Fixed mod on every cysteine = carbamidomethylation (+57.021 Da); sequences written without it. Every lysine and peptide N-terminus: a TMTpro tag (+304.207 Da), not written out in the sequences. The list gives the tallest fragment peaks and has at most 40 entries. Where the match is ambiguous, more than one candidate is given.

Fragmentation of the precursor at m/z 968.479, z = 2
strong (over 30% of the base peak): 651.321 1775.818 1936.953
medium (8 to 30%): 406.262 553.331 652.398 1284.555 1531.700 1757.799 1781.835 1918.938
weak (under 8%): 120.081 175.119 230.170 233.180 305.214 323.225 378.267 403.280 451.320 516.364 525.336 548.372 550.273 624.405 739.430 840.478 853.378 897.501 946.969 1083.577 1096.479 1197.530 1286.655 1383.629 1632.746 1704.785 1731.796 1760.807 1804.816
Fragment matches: 175.119 is y1; 550.273 is y5; 651.321 is y6; 853.378 is y8; 1096.479 is y10; 1197.530 is y11; 1284.555 is y12; 1383.629 is y13; 406.262 is b1; 553.331 is b2; 652.398 is b3; 739.430 is b4; 840.478 is b5; 897.501 is b6; 1083.577 is b7; 378.267 is a1; 525.336 is a2; 624.405 is a3; 120.081 is Imm-F; 305.214 is tag ion
Assignment: TFVSTGWSDTFGNGR
Reliability: confident, 99%
Elemental formula: C80[13C]7H127N21[15N]2O27 | Calculated monoisotopic mass: 1934.9447 Da | Matched intensity: 34% | Protein match: Mannose-binding protein-like (LOC112540368, A0A9F5IUA9)

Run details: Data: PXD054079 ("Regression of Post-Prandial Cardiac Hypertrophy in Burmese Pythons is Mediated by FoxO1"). The sample was taken from Python bivittatus. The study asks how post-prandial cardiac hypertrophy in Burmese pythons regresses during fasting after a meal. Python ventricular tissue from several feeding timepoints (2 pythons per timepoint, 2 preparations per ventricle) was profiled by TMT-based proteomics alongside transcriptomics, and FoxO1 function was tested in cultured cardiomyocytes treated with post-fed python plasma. Sample conditions: material: heart ventricle tissue; mixed: pooled feeding timepoints (TMT multiplex). Protease used: trypsin. The mass spectrometer used for acquisition was Q Exactive HF-X. The software merged each recognised isotope cluster into one peak at charge 1.